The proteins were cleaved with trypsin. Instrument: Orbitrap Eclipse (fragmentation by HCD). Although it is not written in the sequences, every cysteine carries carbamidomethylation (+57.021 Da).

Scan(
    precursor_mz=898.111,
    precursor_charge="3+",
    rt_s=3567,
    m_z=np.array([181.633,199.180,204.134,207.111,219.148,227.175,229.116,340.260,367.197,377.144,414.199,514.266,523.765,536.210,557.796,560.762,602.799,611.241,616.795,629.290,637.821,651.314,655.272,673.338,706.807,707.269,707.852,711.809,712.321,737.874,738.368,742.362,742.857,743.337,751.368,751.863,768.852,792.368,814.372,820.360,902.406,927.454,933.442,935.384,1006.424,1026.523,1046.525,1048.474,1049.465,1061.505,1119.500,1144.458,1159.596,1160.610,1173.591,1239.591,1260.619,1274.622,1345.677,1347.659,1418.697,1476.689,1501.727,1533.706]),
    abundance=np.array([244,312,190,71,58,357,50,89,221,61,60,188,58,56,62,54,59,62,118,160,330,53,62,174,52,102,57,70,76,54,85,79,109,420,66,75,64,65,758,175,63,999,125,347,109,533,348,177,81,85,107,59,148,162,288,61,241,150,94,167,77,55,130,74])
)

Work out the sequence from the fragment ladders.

The neutral mass of the precursor (m/z 898.111, 3+) is 2691.311 Da.

Stepping through the y ions from the C-terminus, beginning from water plus a proton (19.018):
y2 204.134: +185.116 = a gap that fits G + K (order open)
y3 367.197: +163.063 = Y
y4 514.266: +147.069 = F
y5 629.290: +115.024 = D
y6 743.337: +114.047 = N
y7 814.372: +71.035 = A
y8 927.454: +113.082 = L/I
y9 1026.523: +99.069 = V
y10 1173.591: +147.068 = F
y11 1260.619: +87.028 = S
y12 1347.659: +87.040 = S
y13 1418.697: +71.038 = A
y14 1533.706: +115.009 = D
Gap between the last y ion and the whole peptide (MH+): 1158.61 = a gap, not read here

Starting from a proton (1.007), the b series reads from the N-terminus:
b2 227.175: +226.168 = a mass that would fit L/I + L/I
b3 340.260: +113.085 = L/I
b? 1046.525: +706.265 = a gap, not read here
b? 1159.596: +113.071 = L/I
b? 1274.622: +115.026 = D
b? 1345.677: +71.055 = A

The steps fix (226.168 Da)L(706.265 Da)LDASSFVLANDFY(185.116 Da), where a mass stands for residues that they leave open. L stands for leucine or isoleucine, which have the same mass.

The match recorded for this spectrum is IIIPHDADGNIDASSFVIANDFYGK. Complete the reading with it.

Gap 226.168 -> II (226.168)
Gap 706.265 -> PHDADGN (706.267)
Gap 185.116 -> GK (185.116)
Its calculated mass is 2691.318 Da, and the precursor gives 2691.311.

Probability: 0.99
Interpreted peaks: 204.134 -> y2; 367.197 -> y3; 514.266 -> y4; 629.290 -> y5; 743.337 -> y6; 814.372 -> y7; 927.454 -> y8; 1026.523 -> y9; 1173.591 -> y10; 1260.619 -> y11; 1347.659 -> y12; 1418.697 -> y13; 1533.706 -> y14; 227.175 -> b2; 340.260 -> b3; 1046.525 -> b10; 523.765 -> b10++; 1159.596 -> b11; 1274.622 -> b12; 637.821 -> b12++; 1345.677 -> b13; 673.338 -> b13++; 1119.500 -> y21-H2O++; 707.852 -> b14-H2O++; 1501.727 -> b15-H2O; 751.368 -> b15-H2O++; 751.863 -> b15-NH3++; 199.180 -> a2; 229.116 -> internal-ID; 377.144 -> internal-NDF; 414.199 -> internal-NIDA; 536.210 -> internal-PHDAD